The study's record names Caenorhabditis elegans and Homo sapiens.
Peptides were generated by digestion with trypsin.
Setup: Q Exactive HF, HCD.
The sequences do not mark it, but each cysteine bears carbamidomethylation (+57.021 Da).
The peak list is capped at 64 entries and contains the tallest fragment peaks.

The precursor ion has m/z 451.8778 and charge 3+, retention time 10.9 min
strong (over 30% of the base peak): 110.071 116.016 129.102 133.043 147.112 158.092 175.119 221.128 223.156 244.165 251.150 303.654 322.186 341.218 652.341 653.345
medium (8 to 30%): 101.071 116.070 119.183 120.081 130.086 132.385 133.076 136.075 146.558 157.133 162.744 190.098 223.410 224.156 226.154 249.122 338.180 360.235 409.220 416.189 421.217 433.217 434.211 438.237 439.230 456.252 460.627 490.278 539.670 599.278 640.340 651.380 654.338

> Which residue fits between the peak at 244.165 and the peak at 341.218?
Subtraction gives 97.053, which matches the residue mass of proline (P) (97.053).

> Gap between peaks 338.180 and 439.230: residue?
Delta = 101.050; match: threonine (T) (residue mass 101.048).

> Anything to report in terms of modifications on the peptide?
No reportable modification.

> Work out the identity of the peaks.
251.150 is b(2), 341.218 is y(3), 147.112 is y(1), 129.102 is y(1)-18, 244.165 is y(2), 133.043 is imm C(cam), 223.156 is a(2), 110.071 is imm H, 130.086 is y(1)-17, 421.217 is b(4)-18, 101.071 is imm Q, 439.230 is b(4), 640.340 is y(6), 338.180 is b(3), 226.154 is y(2)-18, 438.237 is y(4)-17

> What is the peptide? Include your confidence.
HLSTCDGQNPPK
Confidence in the match: almost certain, 99%

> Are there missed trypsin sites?
None present.

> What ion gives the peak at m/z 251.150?
m/z 251.150 is identified as b(2), representing the first 2 residues (HL), charge 1+.